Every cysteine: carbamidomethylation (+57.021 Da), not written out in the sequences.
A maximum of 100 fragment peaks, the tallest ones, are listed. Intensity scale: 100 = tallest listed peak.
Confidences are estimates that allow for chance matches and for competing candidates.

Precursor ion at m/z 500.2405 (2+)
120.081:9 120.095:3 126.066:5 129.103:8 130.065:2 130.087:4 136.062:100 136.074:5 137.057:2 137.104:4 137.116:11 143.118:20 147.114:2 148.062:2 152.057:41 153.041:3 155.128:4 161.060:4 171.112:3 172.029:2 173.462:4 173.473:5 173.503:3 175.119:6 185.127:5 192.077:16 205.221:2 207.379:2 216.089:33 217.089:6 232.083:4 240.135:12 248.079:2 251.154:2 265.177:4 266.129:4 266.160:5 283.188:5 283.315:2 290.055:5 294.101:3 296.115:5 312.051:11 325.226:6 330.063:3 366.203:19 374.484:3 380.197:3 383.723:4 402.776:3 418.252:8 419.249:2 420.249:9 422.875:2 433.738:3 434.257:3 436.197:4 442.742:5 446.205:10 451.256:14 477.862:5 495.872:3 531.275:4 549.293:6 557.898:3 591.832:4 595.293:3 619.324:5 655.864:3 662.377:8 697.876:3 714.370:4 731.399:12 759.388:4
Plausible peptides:
* GLS(ph)LEHQK(+8) | 99%
Precursor error: -1.3 ppm
Backbone bonds with an ion: 6 of 7
Species: Homo sapiens
What each peak is: 143.118 a2, 366.203 y6-H3PO4++, 451.256 precursor-H3PO4++, 240.135 b3-H3PO4, 731.399 y6-H3PO4, 137.116 y1-H2O, 420.249 y3, 662.377 y5, 549.293 y4, 283.188 y2, 619.324 b6-H3PO4, 266.160 y2-NH3, 155.128 y1, 265.177 y2-H2O, 531.275 y4-H2O, 380.197 int(LEH), 171.112 b2

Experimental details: The sample was obtained from Homo sapiens. The peptides were measured on Orbitrap Fusion.